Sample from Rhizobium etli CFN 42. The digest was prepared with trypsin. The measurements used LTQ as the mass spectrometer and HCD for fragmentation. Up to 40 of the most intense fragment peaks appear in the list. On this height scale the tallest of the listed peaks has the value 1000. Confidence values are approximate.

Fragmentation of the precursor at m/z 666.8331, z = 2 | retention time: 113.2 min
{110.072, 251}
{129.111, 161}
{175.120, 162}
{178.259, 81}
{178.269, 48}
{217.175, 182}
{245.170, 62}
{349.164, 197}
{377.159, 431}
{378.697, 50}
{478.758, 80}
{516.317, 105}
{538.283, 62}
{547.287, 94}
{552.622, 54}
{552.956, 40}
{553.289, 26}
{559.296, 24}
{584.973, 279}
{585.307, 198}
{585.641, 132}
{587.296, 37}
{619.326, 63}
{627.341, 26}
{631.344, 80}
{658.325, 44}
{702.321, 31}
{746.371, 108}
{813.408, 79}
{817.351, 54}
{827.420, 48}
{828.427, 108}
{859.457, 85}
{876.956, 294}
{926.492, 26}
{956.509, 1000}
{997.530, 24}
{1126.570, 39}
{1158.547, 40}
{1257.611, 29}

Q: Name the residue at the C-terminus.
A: Arginine (R)

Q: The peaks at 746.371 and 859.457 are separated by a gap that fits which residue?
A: For a gap of 113.086, the match is leucine or isoleucine (L/I), with residue mass 113.084.

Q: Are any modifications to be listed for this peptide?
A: Yes - cyclisation to pyroglutamate on the N-terminus.

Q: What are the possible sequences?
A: {"[Gln->pyro-Glu]-QQHPIDDILDR": "firm, 99%"}

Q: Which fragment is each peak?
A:
956.509  y8
377.159  b3
110.072  Imm-H
349.164  a3
175.120  y1
746.371  y6
516.317  y4
547.287  y9(2+)
859.457  y7
478.758  y8(2+)
631.344  y5
538.283  y9-H2O(2+)
817.351  b7
658.325  precursor-NH3(2+)
1158.547  b10
587.296  b5
702.321  b6

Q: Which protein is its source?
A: Glutamate synthase [NADPH] large chain (gltB, Q2K4B4), residues 1269 to 1279.

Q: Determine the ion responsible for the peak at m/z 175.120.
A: The ion y1 gives the peak at m/z 175.120; it corresponds to the last residue (R), charge 1+.